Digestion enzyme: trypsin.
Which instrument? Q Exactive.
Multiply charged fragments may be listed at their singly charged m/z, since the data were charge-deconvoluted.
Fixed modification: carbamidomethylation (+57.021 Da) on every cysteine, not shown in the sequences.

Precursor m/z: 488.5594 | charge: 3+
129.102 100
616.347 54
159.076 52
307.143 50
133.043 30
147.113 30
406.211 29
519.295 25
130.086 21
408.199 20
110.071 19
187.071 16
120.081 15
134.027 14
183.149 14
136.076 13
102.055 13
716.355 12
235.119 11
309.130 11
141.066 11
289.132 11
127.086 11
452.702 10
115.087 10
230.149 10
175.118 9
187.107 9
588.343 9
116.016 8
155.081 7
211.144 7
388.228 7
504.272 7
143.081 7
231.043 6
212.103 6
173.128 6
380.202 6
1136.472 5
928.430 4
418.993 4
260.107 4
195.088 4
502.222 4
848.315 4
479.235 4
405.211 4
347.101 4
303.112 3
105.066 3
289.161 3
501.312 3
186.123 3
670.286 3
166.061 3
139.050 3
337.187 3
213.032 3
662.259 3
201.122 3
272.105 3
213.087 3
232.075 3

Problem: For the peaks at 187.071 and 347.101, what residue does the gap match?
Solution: The step is 160.030; cysteine (C) with carbamidomethylation has residue mass 160.031 and matches it.

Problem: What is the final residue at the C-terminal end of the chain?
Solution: K = lysine.

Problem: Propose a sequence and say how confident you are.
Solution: DACKGDSGGPLVCK (99%)

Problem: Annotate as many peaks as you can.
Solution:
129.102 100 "y1-H2O"
616.347 54 "y5"
159.076 52 "a2"
307.143 50 "y2"
133.043 30 "imm. C(cam)"
147.113 30 "y1"
406.211 29 "y3"
519.295 25 "y4"
130.086 21 "y1-NH3"
408.199 20 "?"
110.071 19 "?"
187.071 16 "b2"
120.081 15 "?"
134.027 14 "?"
183.149 14 "?"
136.076 13 "?"
102.055 13 "?"
716.355 12 "?"
235.119 11 "?"
309.130 11 "?"
141.066 11 "?"
289.132 11 "y2-H2O"
127.086 11 "?"
452.702 10 "?"
115.087 10 "?"
230.149 10 "?"
175.118 9 "?"
187.107 9 "?"
588.343 9 "?"
116.016 8 "?"
155.081 7 "?"
211.144 7 "?"
388.228 7 "?"
504.272 7 "?"
143.081 7 "?"
231.043 6 "?"
212.103 6 "GGP internal"
173.128 6 "?"
380.202 6 "?"
1136.472 5 "?"
928.430 4 "?"
418.993 4 "?"
260.107 4 "?"
195.088 4 "?"
502.222 4 "?"
848.315 4 "b9"
479.235 4 "?"
405.211 4 "?"
347.101 4 "b3"
303.112 3 "?"
105.066 3 "?"
289.161 3 "?"
501.312 3 "?"
186.123 3 "?"
670.286 3 "?"
166.061 3 "?"
139.050 3 "?"
337.187 3 "y6++"
213.032 3 "?"
662.259 3 "?"
201.122 3 "?"
272.105 3 "?"
213.087 3 "?"
232.075 3 "?"

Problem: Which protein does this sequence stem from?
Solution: Plasma kallikrein (KLKB1, P03952), residues 572 to 585.

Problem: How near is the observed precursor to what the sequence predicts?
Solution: The calculated m/z equals 488.5588; accordingly, the error equals +1.3 ppm.

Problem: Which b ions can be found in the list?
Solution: b2, b3 and b9.